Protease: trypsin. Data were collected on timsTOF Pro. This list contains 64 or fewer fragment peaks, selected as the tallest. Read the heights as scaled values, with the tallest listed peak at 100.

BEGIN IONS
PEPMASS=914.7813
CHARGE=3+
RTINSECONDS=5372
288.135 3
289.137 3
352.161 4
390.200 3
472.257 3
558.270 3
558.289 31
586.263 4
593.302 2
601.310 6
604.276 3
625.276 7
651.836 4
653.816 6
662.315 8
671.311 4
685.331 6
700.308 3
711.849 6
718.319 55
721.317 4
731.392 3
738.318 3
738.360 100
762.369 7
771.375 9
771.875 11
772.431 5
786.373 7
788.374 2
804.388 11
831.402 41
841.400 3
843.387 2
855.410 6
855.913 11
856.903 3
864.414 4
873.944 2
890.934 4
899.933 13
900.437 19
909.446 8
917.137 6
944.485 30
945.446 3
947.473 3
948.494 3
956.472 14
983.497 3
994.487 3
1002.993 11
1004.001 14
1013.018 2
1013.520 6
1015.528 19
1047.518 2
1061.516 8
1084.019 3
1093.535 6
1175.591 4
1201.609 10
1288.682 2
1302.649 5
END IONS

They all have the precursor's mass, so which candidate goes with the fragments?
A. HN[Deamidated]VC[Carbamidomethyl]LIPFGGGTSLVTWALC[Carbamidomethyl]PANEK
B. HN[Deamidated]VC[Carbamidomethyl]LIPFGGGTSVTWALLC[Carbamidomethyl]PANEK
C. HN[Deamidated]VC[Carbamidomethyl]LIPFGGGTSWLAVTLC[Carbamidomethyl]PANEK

Final answer: B, HN[Deamidated]VC[Carbamidomethyl]LIPFGGGTSVTWALLC[Carbamidomethyl]PANEK.

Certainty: probable
Annotated peaks: {"int TW": 288.135, "b3": 352.161, "y3": 390.200, "int TWAL": 472.257, "y5": 558.289, "y10^2+": 601.310, "b5": 625.276, "y11^2+": 651.836, "b13-18^2+": 662.315, "b13^2+": 671.311, "y6-18": 700.308, "b14-18^2+": 711.849, "y6": 718.319, "b6": 738.360, "b15-18^2+": 762.369, "b15^2+": 771.375, "b15^2+ 13C": 771.875, "y7": 831.402, "b16-18^2+": 855.410, "b16-18^2+ 13C": 855.913, "b16^2+": 864.414, "b17-18^2+": 890.934, "b17^2+": 899.933, "b17^2+ 13C": 900.437, "y8": 944.485, "b18-18^2+": 947.473, "b18^2+": 956.472, "y19-17^2+": 994.487, "y19^2+": 1002.993, "b19^2+": 1013.018, "b19^2+ 13C": 1013.520, "y9": 1015.528, "b20-18^2+": 1084.019, "y10": 1201.609, "y11": 1302.649}